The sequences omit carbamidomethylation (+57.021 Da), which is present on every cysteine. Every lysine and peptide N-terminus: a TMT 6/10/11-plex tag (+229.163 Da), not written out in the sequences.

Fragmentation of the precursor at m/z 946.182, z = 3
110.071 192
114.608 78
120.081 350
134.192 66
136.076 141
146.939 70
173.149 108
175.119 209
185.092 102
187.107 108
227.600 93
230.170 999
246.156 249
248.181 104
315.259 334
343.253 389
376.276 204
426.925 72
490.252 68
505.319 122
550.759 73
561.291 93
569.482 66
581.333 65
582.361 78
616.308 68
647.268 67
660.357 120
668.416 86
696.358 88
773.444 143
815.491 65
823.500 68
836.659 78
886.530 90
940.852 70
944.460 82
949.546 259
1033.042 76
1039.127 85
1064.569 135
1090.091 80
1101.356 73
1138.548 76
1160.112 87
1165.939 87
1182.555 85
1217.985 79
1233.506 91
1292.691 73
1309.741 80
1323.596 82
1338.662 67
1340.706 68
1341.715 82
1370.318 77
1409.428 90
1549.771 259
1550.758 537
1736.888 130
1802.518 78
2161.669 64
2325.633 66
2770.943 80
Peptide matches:
#1 EMAVLIAQALQTINYGRDDEK: 0.90
Modifications: only the fixed ones
Elemental formula: C118[13C]8H208N30[15N]2O39S
Monoisotopic mass: 2835.5206 Da
Explained intensity: 33%
Bond coverage: 7 of 20
From protein: Inositol monophosphatase 2 (Impa2, Q91UZ5)
Position in protein: 270-290
Species: Mus musculus
Residues the ladder does not order: E1-M2, A7-D19
Matched peaks:
* 136.076 = immonium Y
* 230.170 = tag ion
* 376.276 = y1
* 490.252 = b2
* 505.319 = y2
* 561.291 = b3
* 660.357 = b4
* 773.444 = b5
* 886.530 = b6
* 1549.771 = y11-H2O
* 1550.758 = y11-NH3

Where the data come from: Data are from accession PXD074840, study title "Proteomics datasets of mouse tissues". The specimen is from Mus musculus. Enzyme used for proteolysis: trypsin. The spectra come from Orbitrap Exploris 240, and fragmentation was by HCD.